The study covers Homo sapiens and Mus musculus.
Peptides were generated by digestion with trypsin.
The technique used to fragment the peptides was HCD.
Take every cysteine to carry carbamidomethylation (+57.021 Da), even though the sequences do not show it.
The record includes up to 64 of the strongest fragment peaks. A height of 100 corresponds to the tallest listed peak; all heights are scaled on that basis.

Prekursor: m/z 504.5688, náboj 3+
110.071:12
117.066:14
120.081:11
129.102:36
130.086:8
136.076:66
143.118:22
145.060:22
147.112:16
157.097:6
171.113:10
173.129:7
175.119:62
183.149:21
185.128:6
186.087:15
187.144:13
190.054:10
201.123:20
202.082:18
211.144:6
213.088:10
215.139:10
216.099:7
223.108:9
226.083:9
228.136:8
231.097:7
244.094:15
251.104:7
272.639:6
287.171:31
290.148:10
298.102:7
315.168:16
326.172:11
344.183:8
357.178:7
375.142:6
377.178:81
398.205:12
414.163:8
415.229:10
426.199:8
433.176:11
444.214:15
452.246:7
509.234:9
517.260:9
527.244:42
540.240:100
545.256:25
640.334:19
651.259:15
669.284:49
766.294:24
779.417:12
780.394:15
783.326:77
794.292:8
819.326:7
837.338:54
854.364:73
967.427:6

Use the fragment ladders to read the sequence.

In neutral form, the 3+ precursor at m/z 504.5688 has a mass of 1510.685 Da.

We read the y series from the C-terminus, starting from water plus a proton (19.018):
y1 175.119: +156.101 = R
y2 290.148: +115.029 = D
y3 377.178: +87.030 = S
y4 540.240: +163.062 = Y
y5 669.284: +129.044 = E
y6 783.326: +114.042 = N
y7 854.364: +71.038 = A
Interval from the last y ion to the full peptide (MH+): 657.33 = residues left unassigned

b series (read from the N-terminus; start 1.007, a proton):
b2 145.060: +144.053 = possibly G + S (order not shown)
b3 202.082: +57.022 = G
b4 315.168: +113.086 = L/I
b6 545.256: +230.088 = possibly E + T (order not shown)

Between the cleavages of b 545.256 and y 854.364, by the precursor mass: 113.08 = L/I

That gives [144.053 Da]GL[230.088 Da]LANEYSDR; these steps do not settle the rest. I and L are not distinguished.

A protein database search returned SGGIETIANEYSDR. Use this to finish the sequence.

144.053 Da is SG, whose residues add up to 144.053.
230.088 Da is ET, whose residues add up to 230.090.
The peptide's calculated mass is 1510.690 Da.

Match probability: 0.99
Matched peaks: 117.066 (a2), 136.076 (imm Y), 143.118 (internal GI-CO), 145.060 (b2), 171.113 (internal GI), 175.119 (y1), 185.128 (internal IA), 186.087 (internal AN), 187.144 (internal TI-CO), 202.082 (b3), 213.088 (internal ET-H2O), 215.139 (internal TI), 216.099 (internal NE-CO), 223.108 (internal YS-CO), 226.083 (internal NE-H2O), 228.136 (internal GGI), 231.097 (internal ET), 244.094 (internal NE), 251.104 (internal YS), 287.171 (a4), 290.148 (y2), 315.168 (b4), 326.172 (internal IET-H2O), 344.183 (internal IET), 357.178 (internal GGIE), 377.178 (y3), 426.199 (b5-H2O), 517.260 (a6), 527.244 (b6-H2O), 540.240 (y4), 545.256 (b6), 640.334 (b7-H2O), 669.284 (y5), 766.294 (y6-NH3), 783.326 (y6), 837.338 (y7-NH3), 854.364 (y7)